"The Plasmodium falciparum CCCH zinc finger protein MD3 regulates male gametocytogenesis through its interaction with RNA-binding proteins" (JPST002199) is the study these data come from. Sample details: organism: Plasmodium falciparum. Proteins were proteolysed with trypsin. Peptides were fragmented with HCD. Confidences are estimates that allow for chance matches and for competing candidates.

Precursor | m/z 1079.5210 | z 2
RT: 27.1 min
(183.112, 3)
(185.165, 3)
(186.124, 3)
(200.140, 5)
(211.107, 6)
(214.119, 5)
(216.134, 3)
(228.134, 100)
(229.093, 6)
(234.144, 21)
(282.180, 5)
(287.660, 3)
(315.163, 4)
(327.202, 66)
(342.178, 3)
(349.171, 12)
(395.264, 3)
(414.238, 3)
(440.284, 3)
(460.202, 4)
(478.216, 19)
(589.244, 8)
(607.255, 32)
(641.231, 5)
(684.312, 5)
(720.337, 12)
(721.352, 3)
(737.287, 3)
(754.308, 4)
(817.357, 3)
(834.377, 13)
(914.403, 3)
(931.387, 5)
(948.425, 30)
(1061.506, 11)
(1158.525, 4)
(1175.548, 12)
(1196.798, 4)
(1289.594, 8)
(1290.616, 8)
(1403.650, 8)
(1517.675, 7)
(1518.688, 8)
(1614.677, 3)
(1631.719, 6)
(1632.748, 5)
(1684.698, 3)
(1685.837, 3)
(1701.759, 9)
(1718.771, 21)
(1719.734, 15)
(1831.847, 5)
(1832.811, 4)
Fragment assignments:
| m/z | ion |
|---|---|
| 228.134 | b(2) |
| 327.202 | b(3) |
| 607.255 | y(5) |
| 948.425 | y(8) |
| 234.144 | y(2) |
| 478.216 | y(4) |
| 834.377 | y(7) |
| 720.337 | y(6) |
| 1175.548 | y(10) |
| 349.171 | y(3) |
| 1061.506 | y(9) |
| 1289.594 | y(11) |
| 1403.650 | y(12) |
| 589.244 | y(5)-H2O |
| 1518.688 | y(13) M+1 |
| 1290.616 | y(11) M+1 |
| 1517.675 | y(13) |
| 229.093 | internal NN |
| 1631.719 | y(14) |
| 211.107 | b(2)-NH3 |
| 1632.748 | y(14) M+1 |
| 931.387 | y(8)-NH3 |
| 200.140 | a(2) |
| 1831.847 | y(16) |
| 214.119 | internal NV |
| 1158.525 | y(10)-NH3 |
| 460.202 | y(4)-H2O |
| 315.163 | internal ISN |
| 186.124 | internal NV-CO |
| 1614.677 | y(14)-NH3 |
| 721.352 | y(6) M+1 |
| 342.178 | internal NNI |
| 414.238 | internal NVIS |
| 216.134 | y(2)-H2O |
| 817.357 | y(7)-NH3 |
| 440.284 | b(4) |
Call: INVISNNNNNINNIEEDSK
Confidence: almost certain, 99%
Modifications: none; Bond coverage: 16 of 18; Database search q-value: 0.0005; Stretches of unproven order: I1-N2, S18-K19